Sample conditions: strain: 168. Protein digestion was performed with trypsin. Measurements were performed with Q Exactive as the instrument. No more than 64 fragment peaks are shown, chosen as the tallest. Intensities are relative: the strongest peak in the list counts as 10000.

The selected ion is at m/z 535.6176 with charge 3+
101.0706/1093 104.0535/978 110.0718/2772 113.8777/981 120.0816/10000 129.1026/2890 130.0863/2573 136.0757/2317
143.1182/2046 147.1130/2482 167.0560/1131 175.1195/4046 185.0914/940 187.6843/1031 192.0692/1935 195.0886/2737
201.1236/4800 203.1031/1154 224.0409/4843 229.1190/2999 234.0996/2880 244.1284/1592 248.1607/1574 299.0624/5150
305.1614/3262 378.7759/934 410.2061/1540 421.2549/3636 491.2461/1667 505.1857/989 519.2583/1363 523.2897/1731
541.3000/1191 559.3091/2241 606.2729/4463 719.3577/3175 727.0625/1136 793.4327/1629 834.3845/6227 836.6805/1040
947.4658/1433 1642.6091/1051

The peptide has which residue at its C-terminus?
Lysine, i.e. K.

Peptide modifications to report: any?
No modification to report.

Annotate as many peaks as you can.
147.1130 y1 +K
248.1607 y2 +T
491.2461 y4 +DQ
606.2729 y5 +D
719.3577 y6 +I
834.3845 y7 +D
947.4658 y8 +I
203.1031 b2 +TT
559.3091 b6
129.1026 y1-H2O
130.0863 y1-NH3
185.0914 b2-H2O
541.3000 b6-H2O
244.1284 internal-SGV
101.0706 Imm-Q

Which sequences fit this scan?
1. TTLSGVVIDIDDQTK | 99%